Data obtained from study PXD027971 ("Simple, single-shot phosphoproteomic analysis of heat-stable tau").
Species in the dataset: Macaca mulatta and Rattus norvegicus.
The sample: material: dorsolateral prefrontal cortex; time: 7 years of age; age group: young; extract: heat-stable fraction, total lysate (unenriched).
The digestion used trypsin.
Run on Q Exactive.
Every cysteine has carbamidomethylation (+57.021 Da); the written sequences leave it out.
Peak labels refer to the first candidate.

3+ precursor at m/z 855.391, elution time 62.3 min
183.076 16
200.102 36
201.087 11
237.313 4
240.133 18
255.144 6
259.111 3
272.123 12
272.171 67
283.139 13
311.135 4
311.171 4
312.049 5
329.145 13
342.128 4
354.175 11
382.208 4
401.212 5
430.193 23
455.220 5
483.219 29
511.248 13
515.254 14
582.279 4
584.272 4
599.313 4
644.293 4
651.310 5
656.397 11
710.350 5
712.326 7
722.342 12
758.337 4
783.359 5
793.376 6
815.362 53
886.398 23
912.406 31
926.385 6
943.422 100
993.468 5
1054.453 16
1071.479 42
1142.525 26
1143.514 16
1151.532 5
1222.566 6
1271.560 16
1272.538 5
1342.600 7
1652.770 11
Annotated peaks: 183.076 b2-NH3, 200.102 b2, 201.087 internal-AE, 240.133 internal-PAA, 255.144 y2-NH3, 272.123 internal-AAE, 272.171 y2, 283.139 internal-PGQ, 311.135 b3-H2O, 311.171 internal-PAAA, 329.145 b3, 354.175 internal-PGQA, 382.208 internal-PAAAA, 401.212 y3, 430.193 b4, 483.219 internal-PGQAE, 511.248 internal-PAAAAE, 515.254 y4, 584.272 b6, 644.293 y5, 712.326 b7, 758.337 y6, 783.359 b8, 815.362 y7, 886.398 y8, 912.406 b9, 926.385 y9-NH3, 943.422 y9, 1054.453 y10-NH3, 1071.479 y10, 1142.525 y11, 1151.532 b12, 1222.566 b13, 1271.560 y12, 1342.600 y13, 1652.770 y17
Candidate sequences:
- AQETPGQAEPAAAAEAQGAGNENEPR, high, 99%
Modified residues: none; Chemical formula: C103H162N34O43; Calculated monoisotopic mass: 2563.1535 Da; Share of listed intensity explained: 88%; Backbone bonds with an ion: 20 of 25; Observed mass: 2563.151 Da; Order taken from the database: A1-Q2, P5-G6, P10-A12, P25-R26